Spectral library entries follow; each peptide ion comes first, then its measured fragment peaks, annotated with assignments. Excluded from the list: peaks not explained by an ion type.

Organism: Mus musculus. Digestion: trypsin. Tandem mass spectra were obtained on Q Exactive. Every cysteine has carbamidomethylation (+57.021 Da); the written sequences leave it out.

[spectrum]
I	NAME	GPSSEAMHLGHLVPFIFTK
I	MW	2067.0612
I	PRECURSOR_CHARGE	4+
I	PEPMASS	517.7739
m/z	intensidad	asignación
147.113	3630	y1
155.082	3931	b2
224.104	731	b3-H2O
230.150	1497	y2-H2O
242.114	603	b3
248.161	4146	y2
308.173	1282	int(HLG)
358.214	5005	int(PFI)
362.207	531	int(IFT)
376.721	3887	y6²⁺
395.229	5840	y3
505.282	1477	int(PFIF)
508.319	3220	y4
543.742	1333	b11-H2O²⁺
552.749	3831	b11²⁺
637.366	474	y5-H2O
655.384	3389	y5
752.434	10000	y6
Probability: 0.99

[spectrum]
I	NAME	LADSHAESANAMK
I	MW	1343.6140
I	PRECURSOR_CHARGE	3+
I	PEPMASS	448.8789
m/z	intensidad	asignación
102.055	718	imm E
104.053	3372	imm M
110.072	6357	imm H
129.103	10000	y1-H2O
130.087	5308	y1-NH3
147.113	8472	y1
157.134	3086	a2
185.129	632	b2
278.154	1605	y2
349.190	418	y3
411.164	2168	int(ADSH)
463.235	405	y4
479.726	771	y9²⁺
523.240	1514	y10²⁺
616.275	1853	y12²⁺
621.304	728	y6
821.383	2534	y8
Probability: 0.99